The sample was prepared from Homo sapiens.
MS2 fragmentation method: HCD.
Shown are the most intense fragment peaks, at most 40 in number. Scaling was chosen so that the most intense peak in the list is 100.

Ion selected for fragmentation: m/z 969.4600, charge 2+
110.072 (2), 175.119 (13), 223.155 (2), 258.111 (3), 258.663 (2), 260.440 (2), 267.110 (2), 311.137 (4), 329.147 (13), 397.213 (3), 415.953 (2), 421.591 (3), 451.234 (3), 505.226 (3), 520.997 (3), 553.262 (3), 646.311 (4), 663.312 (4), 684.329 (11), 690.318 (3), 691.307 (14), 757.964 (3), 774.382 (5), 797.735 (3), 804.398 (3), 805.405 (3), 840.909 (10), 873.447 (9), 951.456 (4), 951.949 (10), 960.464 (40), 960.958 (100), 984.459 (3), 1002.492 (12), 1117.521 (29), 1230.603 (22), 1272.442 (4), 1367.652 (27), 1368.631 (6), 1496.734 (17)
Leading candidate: QEAIEHIDEVQNEIDR
ID confidence: probable
Modifications: none
Elemental formula: C80H128N24O32
Calculated monoisotopic mass: 1936.9126 Da
Explained intensity: 83%
Precursor neutral mass: 1936.905 Da
Residues whose order the peaks leave open: Q1-E2, I4-E5, N12-D15
Ions assigned:
960.958	precursor-NH3 2+
960.464	precursor-H2O 2+
1117.521	y9
1367.652	y11
1230.603	y10
691.307	b6-NH3
329.147	b3
175.119	y1
1002.492	y8
684.329	y11 2+
840.909	y14 2+
873.447	y7
774.382	y6
646.311	y5
311.137	b3-H2O
553.262	b5-H2O
805.405	y13 2+
690.318	b6-H2O
984.459	y8-H2O
258.111	b2
804.398	b7-NH3
451.234	internal AIEH
110.072	imm(H)
267.110	internal EH